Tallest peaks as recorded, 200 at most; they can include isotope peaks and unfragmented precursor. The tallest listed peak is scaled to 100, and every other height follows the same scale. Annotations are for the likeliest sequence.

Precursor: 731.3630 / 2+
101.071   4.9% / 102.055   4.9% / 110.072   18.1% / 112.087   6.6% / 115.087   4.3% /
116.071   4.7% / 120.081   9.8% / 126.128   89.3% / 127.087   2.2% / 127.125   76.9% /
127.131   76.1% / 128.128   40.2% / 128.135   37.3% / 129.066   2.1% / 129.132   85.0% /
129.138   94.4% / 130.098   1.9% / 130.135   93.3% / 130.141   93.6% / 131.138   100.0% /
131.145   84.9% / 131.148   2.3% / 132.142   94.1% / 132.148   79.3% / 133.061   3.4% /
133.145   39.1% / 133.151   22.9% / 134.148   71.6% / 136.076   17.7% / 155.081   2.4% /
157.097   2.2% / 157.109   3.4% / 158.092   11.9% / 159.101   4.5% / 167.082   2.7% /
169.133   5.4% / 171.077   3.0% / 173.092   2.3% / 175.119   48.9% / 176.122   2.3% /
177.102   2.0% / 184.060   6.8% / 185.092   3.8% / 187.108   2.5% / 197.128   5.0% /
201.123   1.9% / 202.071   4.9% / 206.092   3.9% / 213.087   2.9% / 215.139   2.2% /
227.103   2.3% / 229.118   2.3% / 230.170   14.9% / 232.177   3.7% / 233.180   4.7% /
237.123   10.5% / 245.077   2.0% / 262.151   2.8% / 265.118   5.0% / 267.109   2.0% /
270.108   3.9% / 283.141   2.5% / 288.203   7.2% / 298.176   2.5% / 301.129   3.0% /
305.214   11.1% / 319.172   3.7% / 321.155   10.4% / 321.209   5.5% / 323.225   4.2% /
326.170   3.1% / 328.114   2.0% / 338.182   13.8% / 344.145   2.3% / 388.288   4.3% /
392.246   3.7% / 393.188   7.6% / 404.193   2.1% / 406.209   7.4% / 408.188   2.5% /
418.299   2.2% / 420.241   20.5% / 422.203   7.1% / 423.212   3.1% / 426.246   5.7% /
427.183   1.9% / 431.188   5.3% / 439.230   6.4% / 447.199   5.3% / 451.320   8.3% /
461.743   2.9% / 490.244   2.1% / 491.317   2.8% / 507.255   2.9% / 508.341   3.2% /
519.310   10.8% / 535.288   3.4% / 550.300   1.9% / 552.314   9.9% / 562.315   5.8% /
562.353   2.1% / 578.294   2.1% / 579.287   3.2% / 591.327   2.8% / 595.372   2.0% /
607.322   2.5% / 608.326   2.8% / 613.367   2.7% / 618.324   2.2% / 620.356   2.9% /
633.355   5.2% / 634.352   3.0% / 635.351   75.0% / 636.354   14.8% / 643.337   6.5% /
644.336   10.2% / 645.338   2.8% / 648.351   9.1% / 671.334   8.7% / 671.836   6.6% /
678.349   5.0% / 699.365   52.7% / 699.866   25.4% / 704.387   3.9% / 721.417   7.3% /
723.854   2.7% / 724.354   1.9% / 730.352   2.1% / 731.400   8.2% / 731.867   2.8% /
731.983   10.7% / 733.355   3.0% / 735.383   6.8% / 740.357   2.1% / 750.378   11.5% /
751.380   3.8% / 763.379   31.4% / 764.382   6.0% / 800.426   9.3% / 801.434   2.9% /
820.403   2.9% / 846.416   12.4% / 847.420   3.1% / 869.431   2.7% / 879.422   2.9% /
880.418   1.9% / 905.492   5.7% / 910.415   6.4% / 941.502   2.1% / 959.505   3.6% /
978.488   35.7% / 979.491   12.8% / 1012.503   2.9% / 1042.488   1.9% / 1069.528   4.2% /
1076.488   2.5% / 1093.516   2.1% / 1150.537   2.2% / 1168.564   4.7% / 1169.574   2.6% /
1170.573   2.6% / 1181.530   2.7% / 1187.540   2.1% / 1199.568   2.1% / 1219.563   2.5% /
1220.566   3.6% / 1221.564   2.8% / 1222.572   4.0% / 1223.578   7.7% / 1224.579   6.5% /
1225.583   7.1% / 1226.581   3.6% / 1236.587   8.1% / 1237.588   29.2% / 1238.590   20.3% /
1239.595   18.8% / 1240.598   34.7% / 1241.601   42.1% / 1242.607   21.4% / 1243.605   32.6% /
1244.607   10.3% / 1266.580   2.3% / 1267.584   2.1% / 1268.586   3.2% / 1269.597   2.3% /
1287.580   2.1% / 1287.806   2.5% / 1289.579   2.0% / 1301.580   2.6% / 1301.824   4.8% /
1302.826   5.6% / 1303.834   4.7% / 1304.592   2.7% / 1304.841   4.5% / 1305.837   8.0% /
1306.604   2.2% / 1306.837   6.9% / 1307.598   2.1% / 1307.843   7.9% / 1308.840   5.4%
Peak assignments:
175.119 → y1 +R
338.182 → y2 +Y
439.230 → y3 +T
552.314 → y4 +I
1042.488 → y8
420.241 → b1 +(tmtpro)-D
519.310 → b2 +V
648.351 → b3 +E
763.379 → b4 +D
910.415 → b5 +M(ox)
157.109 → y1-H2O
158.092 → y1-NH3
321.155 → y2-NH3
422.203 → y3-NH3
535.288 → y4-NH3
635.351 → y5-CH4SO
750.378 → y6-CH4SO
879.422 → y7-CH4SO
978.488 → y8-CH4SO
846.416 → b5-CH4SO
959.505 → b6-CH4SO
392.246 → a1
491.317 → a2
620.356 → a3
735.383 → a4
699.365 → parent-CH4SO++
344.145 → internal-VED
102.055 → immonium E
112.087 → immonium R-NH3
136.076 → immonium Y
305.214 → tag ion
126.128 → tag reporter
127.125 → tag reporter
127.131 → tag reporter
128.128 → tag reporter
128.135 → tag reporter
129.132 → tag reporter
129.138 → tag reporter
130.135 → tag reporter
130.141 → tag reporter
131.138 → tag reporter
131.145 → tag reporter
131.148 → tag reporter
132.142 → tag reporter
132.148 → tag reporter
133.145 → tag reporter
133.151 → tag reporter
134.148 → tag reporter
176.122 → y1 iso1
636.354 → y5-CH4SO iso1
699.866 → parent-CH4SO++ iso1
751.380 → y6-CH4SO iso1
764.382 → b4 iso1
847.420 → b5-CH4SO iso1
880.418 → y7-CH4SO iso1
979.491 → y8-CH4SO iso1
Candidate: (tmtpro)-DVEDM(ox)ITYR - confident, 99%
Error: -1.9 ppm
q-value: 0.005
Precursor neutral mass: 1460.711 Da
Residues the ladder does not order: none

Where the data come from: The sample comes from Homo sapiens. The sample: strain: PC3; fraction: 18. The digest was prepared with trypsin. Acquisition details: instrument Q Exactive, fragmentation HCD.